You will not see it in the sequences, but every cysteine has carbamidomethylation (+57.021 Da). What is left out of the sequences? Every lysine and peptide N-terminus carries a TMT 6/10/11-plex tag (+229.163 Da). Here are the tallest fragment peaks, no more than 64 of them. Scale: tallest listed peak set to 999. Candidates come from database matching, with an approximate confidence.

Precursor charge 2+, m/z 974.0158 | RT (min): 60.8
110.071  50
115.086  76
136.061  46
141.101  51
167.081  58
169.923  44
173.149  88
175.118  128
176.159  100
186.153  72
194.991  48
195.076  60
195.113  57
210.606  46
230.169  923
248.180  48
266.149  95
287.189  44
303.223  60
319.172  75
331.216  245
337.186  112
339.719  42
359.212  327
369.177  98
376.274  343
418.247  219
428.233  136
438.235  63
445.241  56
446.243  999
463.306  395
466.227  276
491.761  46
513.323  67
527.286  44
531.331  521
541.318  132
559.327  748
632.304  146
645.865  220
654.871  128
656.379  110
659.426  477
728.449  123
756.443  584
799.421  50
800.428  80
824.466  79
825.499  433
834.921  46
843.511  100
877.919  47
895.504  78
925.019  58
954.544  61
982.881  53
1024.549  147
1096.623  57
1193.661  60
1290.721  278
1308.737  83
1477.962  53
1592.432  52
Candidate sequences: {"ESLPPAAEPS[Phospho]PVSK": "99%"}
Mass error: +0.1 ppm; Explained intensity: 73%; Source protein: p21-activated protein kinase-interacting protein 1 (PAK1IP1, Q9NWT1); Location: 311-324; Precursor neutral mass: 1946.017 Da; Residues the ladder does not order: P5-A6, P9-S10, P11-V12
What each peak is: 195.113 = internal-PP, 230.169 = intact tag, 266.149 = internal-PPA, 331.216 = a1+, 337.186 = internal-PPAA, 359.212 = b1+, 369.177 = internal-PAAE, 376.274 = y1+, 418.247 = a2+, 428.233 = b2-H2O+, 446.243 = b2+, 463.306 = y2+, 466.227 = internal-PPAAE, 531.331 = a3+, 541.318 = b3-H2O+, 559.327 = b3+, 645.865 = y11-H3PO4++, 656.379 = b4+, 659.426 = y4+, 728.449 = y5-H3PO4+, 824.466 = b6+, 825.499 = y6-H3PO4+, 895.504 = b7+, 925.019 = parent-H3PO4++, 954.544 = y7-H3PO4+, 1024.549 = b8+, 1096.623 = y9-H3PO4+, 1193.661 = y10-H3PO4+, 1290.721 = y11-H3PO4+

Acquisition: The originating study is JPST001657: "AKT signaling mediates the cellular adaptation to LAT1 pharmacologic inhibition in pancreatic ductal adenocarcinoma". The analysed material came from Homo sapiens. For digestion, trypsin was used. The mass spectrometer used for acquisition was Q Exactive.